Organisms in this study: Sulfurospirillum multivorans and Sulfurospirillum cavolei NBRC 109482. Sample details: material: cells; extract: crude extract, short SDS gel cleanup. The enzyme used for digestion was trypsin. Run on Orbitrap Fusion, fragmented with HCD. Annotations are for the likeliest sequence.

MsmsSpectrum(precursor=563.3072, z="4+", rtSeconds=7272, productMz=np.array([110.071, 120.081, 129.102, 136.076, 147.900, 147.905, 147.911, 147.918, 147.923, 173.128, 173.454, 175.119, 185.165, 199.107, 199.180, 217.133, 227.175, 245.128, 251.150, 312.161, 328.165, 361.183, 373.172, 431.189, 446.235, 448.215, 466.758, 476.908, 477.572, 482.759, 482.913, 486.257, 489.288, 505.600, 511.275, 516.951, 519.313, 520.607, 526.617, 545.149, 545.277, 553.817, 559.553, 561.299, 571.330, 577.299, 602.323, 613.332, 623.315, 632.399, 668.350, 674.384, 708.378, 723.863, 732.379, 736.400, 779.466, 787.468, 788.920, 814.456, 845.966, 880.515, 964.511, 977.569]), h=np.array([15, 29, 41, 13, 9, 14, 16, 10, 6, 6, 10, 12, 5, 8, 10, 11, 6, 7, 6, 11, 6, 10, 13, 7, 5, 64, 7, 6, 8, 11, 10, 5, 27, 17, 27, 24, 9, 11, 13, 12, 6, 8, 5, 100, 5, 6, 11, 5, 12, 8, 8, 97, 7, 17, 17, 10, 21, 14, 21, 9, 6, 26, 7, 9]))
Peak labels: 110.07 = H immonium, 175.12 = y1, 199.18 = internal II-CO, 227.18 = internal II, 251.15 = internal IH, 312.16 = b5^2+, 361.18 = y3, 373.17 = b3, 431.19 = y4-NH3, 448.22 = y4, 482.76 = b8^2+, 486.26 = b4, 561.30 = y5, 602.32 = b10-H2O^2+, 623.32 = b5, 668.35 = b11^2+, 674.38 = y6, 723.86 = b12-NH3^2+, 732.38 = b12^2+, 736.40 = b6, 787.47 = y7, 788.92 = b13^2+, 814.46 = y14^2+, 964.51 = b8
Top candidate: KEDIHIDLKENQIIISGER 0.70; else KEDIHIDLKENQLIISGER 0.30
Precursor neutral mass: 2249.200 Da